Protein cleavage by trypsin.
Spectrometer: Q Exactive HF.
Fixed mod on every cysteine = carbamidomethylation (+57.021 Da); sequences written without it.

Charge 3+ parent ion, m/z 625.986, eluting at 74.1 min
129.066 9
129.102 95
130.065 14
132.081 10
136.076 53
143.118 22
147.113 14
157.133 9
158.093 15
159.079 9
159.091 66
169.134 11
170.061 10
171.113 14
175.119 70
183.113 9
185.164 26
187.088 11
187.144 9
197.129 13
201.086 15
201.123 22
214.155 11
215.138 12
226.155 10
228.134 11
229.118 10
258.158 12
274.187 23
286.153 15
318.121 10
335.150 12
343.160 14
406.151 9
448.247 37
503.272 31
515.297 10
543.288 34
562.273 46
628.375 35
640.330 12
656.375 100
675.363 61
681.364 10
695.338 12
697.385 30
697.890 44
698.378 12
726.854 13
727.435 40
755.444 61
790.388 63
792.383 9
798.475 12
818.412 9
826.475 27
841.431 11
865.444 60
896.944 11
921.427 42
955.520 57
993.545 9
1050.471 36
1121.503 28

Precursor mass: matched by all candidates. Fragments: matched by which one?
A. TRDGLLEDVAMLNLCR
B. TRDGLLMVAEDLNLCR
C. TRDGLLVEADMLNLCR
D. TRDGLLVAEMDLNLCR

D, TRDGLLVAEMDLNLCR.

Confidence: 99%
Annotated peaks:
  143.118 GL-CO internal
  158.093 y1-NH3
  171.113 GL internal
  175.119 y1
  201.086 AE internal
  201.123 DL-CO internal
  228.134 LN internal
  229.118 DL internal
  258.158 b2
  318.121 y2-NH3
  335.150 y2
  343.160 DLN internal
  515.297 a5
  543.288 b5
  562.273 y4
  628.375 a6
  656.375 b6
  675.363 y5
  755.444 b7
  790.388 y6
  826.475 b8
  921.427 y7
  955.520 b9
  1050.471 y8
  1121.503 y9